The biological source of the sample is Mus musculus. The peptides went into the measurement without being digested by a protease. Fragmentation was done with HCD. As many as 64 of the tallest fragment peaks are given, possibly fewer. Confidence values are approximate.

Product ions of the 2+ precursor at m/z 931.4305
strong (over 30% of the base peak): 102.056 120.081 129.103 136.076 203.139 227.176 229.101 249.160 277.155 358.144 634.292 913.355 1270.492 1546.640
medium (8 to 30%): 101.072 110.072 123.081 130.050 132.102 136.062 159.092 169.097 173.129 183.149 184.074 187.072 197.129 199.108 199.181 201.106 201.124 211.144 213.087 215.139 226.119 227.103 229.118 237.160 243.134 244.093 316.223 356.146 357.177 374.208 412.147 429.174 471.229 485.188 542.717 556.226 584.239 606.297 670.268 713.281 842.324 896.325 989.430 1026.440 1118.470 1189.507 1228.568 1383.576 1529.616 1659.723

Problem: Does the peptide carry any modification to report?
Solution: No, nothing to report.

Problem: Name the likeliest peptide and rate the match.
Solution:
1) LYPMEPEEEANGGEILA (confidence 99%)

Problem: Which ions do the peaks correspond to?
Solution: imm E = 102.06, imm Y = 136.08, y2 = 203.14, internal-GGE = 244.09, a2 = 249.16, b2 = 277.16, y3 = 316.22, internal-EPE = 356.15, internal-GGEI = 357.18, internal-PME = 358.14, b3 = 374.21, internal-EPEE = 485.19, internal-PEEEA = 556.23, internal-PMEPE = 584.24, a5 = 606.30, b5 = 634.29, internal-PEEEAN = 670.27, internal-PMEPEE = 713.28, b8 = 989.43, b9 = 1118.47, b10 = 1189.51, y12 = 1228.57, b14-NH3 = 1529.62, b14 = 1546.64, b15 = 1659.72

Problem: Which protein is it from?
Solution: Proenkephalin-A (Penk, P22005), residues 117 to 133.

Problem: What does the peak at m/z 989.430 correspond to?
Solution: Assignment for m/z 989.430: b8, i.e. the first 8 residues (LYPMEPEE), charge 1+.

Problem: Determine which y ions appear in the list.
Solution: y2, y3 and y12.